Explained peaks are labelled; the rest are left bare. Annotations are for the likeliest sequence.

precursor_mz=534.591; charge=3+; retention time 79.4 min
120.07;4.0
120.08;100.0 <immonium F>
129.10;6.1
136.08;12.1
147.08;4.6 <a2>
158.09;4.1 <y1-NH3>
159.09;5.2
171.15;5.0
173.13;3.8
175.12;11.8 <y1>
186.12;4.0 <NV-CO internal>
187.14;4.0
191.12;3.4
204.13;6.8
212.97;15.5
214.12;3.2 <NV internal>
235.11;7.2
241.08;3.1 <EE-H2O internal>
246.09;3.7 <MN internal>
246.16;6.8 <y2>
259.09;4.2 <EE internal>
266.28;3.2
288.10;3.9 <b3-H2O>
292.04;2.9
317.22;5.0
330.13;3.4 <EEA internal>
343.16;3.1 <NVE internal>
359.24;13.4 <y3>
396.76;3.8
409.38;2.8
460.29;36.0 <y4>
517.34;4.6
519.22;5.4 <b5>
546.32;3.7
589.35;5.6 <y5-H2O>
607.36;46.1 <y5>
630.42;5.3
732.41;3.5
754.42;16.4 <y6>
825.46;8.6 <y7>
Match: SSMNVEEAFFTLAR [firm, 99%]
Mods: none
Share of listed intensity explained: 73%
Bonds covered: 8 of 13
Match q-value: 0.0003
Protein: Ras-related protein Rab-8B (RAB8B, Q2HJI8)
Protein positions: 154-167
Order not shown by the fragments: S1-V5

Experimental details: The sample was taken from Bos taurus. Sample conditions: strain: German Holstein; material: kidney cortex and medulla; medium: total mixed ration, 15% crude protein. Digest: trypsin. MS used: Q Exactive HF.